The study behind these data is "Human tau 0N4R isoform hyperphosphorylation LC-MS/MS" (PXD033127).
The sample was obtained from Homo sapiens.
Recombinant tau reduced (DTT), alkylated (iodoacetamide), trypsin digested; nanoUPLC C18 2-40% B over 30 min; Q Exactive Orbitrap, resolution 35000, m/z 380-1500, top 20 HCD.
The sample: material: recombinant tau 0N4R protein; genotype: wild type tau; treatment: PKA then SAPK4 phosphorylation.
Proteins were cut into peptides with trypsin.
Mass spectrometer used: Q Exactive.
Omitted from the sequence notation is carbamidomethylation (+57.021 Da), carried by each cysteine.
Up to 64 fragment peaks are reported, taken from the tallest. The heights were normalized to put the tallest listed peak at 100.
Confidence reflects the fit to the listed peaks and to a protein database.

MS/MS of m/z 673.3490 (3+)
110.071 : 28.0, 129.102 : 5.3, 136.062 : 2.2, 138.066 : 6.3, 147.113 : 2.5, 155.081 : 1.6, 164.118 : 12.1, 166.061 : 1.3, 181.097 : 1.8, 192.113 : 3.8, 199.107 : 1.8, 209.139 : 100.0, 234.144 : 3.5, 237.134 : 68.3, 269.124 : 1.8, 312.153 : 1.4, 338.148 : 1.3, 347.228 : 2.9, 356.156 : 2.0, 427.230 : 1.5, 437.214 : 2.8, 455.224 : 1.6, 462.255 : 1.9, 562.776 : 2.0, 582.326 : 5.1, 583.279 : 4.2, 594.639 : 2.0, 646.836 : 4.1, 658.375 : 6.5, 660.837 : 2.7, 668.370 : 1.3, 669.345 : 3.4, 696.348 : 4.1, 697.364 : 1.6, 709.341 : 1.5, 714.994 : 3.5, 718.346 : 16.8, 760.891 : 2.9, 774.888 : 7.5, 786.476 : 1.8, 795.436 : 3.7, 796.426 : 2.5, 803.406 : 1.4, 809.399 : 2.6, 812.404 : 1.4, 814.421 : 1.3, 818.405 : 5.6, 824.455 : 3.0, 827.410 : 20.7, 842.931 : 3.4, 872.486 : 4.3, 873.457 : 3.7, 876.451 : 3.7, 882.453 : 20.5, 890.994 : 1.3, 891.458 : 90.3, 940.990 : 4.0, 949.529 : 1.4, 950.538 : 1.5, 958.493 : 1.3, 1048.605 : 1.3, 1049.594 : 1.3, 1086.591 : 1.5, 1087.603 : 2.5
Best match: none found